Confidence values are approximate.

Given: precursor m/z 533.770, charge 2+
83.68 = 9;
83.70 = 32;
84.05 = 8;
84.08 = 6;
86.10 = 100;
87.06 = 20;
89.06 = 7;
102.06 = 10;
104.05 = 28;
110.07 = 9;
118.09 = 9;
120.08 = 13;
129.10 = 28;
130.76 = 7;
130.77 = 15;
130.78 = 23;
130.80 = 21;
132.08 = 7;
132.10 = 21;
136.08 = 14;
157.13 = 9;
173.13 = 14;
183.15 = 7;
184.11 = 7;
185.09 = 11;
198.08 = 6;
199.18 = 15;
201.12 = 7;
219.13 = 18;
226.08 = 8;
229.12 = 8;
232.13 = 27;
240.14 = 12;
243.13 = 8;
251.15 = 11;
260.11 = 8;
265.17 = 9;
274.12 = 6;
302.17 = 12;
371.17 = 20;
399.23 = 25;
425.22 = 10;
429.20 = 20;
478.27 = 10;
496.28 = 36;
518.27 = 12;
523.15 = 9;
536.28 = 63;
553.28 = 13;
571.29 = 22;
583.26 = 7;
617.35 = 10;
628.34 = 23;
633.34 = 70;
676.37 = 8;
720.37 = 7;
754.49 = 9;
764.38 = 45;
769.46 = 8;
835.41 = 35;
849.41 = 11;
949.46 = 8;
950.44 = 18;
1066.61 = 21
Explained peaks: y1 +V 118.09, y2 +N 232.13, b2 +HL 251.15, b5 +LGD 536.28, b6 +P 633.34, b7 +M 764.38, b8 +A 835.41, b9 +N 949.46, b5-H2O 518.27, int(LLGD) 399.23, L/I immonium 86.10, N immonium 87.06, M immonium 104.05, H immonium 110.07
Proposed peptide: HLLGDPMANV
Posterior probability: 99%
Mods: none; Elemental formula: C46H75N13O14S; Bond coverage: 6 of 9; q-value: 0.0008; From protein: Protein YIF1A (YIF1A, O95070); Position in protein: 53-62; Organism: Homo sapiens; Precursor neutral mass: 1065.525 Da; Order not fixed by the main ion series: H1-L2, L3-D5

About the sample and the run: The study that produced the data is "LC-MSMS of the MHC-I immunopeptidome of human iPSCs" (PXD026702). Taxon: Homo sapiens. Recorded for this sample: strain: hiPSC22; material: cells; treatment: interferon gamma; dose: 40 ng/mL; time: 72 hours; extract: MHC class I immunoprecipitation (W6/32). Peptides analyzed as is, no protease digest. Acquisition was done on Q Exactive HF.